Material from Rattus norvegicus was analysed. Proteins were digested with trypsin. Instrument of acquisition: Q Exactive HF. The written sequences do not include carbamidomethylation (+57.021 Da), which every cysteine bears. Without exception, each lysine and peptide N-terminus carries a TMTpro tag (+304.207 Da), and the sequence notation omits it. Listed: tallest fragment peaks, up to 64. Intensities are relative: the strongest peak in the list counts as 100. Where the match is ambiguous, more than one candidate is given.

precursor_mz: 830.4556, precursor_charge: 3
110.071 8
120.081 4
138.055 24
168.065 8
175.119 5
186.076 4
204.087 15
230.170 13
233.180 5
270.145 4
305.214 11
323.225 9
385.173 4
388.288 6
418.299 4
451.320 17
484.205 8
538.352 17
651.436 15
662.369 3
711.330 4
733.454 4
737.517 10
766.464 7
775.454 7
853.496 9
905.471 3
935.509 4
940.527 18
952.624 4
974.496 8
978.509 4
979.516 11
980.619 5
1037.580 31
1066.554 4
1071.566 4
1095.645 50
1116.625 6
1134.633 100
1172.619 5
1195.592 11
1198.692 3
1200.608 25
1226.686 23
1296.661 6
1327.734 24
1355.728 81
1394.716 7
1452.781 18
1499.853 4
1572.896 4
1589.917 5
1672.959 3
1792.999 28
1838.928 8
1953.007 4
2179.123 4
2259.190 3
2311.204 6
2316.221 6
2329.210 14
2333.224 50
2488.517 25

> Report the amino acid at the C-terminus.
K, that is, lysine.

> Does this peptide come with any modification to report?
No reportable modification.

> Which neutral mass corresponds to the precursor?
The value is 2488.345 Da, the product of (m/z − 1.00728) and 3.

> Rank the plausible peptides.
KGWDMEPPSSDLSK [99%]

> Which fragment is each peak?
451.32 y1
538.35 y2
651.44 y3
766.46 y4
853.50 y5
940.53 y6
1037.58 y7
1134.63 y8
1394.72 y10
737.52 b1
980.62 b3
1095.65 b4
1226.69 b5
1355.73 b6
1452.78 b7
1838.93 b11
1116.63 y8-H2O
952.62 a3
1198.69 a5
1327.73 a6
484.21 int(PPSSD)
305.21 cleaved tag

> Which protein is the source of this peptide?
RING-type E3 ubiquitin transferase (Dzip3, D4A1V8), residues 486 to 499.

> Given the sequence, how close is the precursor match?
Calc. m/z 830.4557, error -0.2 ppm.

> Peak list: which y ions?
y1, y2, y3, y4, y5, y6, y7, y8 and y10.